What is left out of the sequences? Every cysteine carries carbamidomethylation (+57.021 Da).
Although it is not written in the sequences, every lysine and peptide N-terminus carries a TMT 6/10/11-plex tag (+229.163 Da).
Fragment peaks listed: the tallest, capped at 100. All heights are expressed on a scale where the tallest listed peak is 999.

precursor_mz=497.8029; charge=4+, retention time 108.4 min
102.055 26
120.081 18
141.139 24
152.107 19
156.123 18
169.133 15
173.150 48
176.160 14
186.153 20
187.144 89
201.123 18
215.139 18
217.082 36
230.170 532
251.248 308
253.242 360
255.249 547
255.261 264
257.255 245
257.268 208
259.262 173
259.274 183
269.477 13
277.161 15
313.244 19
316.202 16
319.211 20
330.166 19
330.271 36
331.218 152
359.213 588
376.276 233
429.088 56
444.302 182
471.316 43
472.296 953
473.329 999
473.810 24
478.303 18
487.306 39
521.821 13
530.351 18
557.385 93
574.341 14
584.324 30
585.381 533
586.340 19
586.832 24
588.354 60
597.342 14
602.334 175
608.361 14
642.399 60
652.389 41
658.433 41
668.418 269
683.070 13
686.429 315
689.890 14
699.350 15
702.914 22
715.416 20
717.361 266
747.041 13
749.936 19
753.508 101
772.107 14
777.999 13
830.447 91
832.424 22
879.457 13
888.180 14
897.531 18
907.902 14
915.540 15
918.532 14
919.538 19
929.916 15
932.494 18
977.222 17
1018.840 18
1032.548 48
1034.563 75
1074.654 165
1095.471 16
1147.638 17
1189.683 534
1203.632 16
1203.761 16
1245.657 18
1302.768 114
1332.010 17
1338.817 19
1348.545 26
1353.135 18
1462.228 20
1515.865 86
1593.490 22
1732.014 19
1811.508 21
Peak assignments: y1 376.276, y2 473.329, y3 588.354, y5 1074.654, y6 1189.683, y7 1302.768, b1 359.213, b2 472.296, b3 585.381, b4 686.429, b9 1515.865, y6-H2O 2+ 586.340, y6-NH3 2+ 586.832, b4-H2O 668.418, a1 331.218, a2 444.302, a3 557.385, a4 658.433, int(LT-CO) 187.144, int(LT) 215.139, int(TLD) 330.166, int(EK) 487.306, int(DEK-H2O) 584.324, int(DEK) 602.334, int(LDEK) 715.416, int(DEKD) 717.361, immonium E 102.055, tag ion 230.170
Proposed peptide: ELLTLDEKDPK (0.99)
Modified residues: only the fixed ones
Chemical formula: C81[13C]12H157N16[15N]3O27
Calculated mass: 1987.1810 Da
Error: +0.8 ppm
Explained intensity: 63%
Cleavages seen: 9 of 10
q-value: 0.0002
Source protein: Small ribosomal subunit protein uS4 (A0A3Q2FMP9)
Position in protein: 59-69
Protein's organism: Cyprinodon variegatus

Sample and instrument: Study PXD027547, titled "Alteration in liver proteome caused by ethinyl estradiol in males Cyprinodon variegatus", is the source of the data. The material is from Cyprinodon variegatus. Conditions of this sample: run type: fraction series; material: liver; sex: male; TMT mix: 5 ethinyl estradiol 100 ng/L pools and 5 solvent control (DMSO) pools; time: 7 days exposure. For digestion, trypsin was used. The data come from LTQ Orbitrap Elite.